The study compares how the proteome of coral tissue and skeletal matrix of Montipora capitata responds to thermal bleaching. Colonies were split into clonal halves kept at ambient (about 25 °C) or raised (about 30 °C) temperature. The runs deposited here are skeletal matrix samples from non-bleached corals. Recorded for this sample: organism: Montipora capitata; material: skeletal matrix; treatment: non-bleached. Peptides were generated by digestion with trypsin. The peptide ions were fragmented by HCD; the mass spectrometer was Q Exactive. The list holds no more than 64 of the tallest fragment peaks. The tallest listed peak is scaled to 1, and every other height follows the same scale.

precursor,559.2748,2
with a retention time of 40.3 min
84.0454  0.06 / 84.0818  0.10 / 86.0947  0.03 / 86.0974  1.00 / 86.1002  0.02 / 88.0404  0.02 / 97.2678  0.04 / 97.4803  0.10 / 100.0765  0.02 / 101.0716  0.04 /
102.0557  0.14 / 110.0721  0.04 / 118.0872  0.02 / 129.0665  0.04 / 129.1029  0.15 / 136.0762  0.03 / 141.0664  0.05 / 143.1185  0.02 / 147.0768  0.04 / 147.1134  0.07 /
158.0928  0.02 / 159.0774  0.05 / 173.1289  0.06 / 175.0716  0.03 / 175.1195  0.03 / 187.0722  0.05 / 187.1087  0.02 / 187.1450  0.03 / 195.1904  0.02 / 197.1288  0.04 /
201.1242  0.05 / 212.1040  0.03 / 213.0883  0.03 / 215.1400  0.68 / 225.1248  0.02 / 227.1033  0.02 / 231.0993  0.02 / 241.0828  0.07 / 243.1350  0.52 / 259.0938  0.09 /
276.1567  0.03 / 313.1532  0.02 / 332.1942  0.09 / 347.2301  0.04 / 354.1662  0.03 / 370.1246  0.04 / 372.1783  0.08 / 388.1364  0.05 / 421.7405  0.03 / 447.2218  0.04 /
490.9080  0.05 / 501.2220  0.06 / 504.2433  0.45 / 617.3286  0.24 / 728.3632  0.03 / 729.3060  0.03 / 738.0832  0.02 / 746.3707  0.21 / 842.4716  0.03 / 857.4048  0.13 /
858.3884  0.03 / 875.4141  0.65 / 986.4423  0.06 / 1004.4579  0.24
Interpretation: LEEELEAER
Confidence: 0.98
Modifications: none; Calculated monoisotopic mass: 1116.5299 Da; Error: +4.6 ppm; Bond coverage: 6 of 8; Stretches of unproven order: E6-E8
Fragment annotation:
* 84.0454 = immonium E-H2O
* 86.0974 = immonium L/I
* 102.0557 = immonium E
* 158.0928 = y1-NH3
* 175.1195 = y1
* 215.1400 = a2
* 225.1248 = b2-H2O
* 231.0993 = internal-EE-CO
* 241.0828 = internal-EE-H2O
* 243.1350 = b2
* 259.0938 = internal-EE
* 354.1662 = b3-H2O
* 370.1246 = internal-EEE-H2O
* 372.1783 = b3
* 388.1364 = internal-EEE
* 501.2220 = b4
* 504.2433 = y4
* 617.3286 = y5
* 728.3632 = y6-H2O
* 746.3707 = y6
* 857.4048 = y7-H2O
* 858.3884 = y7-NH3
* 875.4141 = y7
* 986.4423 = y8-H2O
* 1004.4579 = y8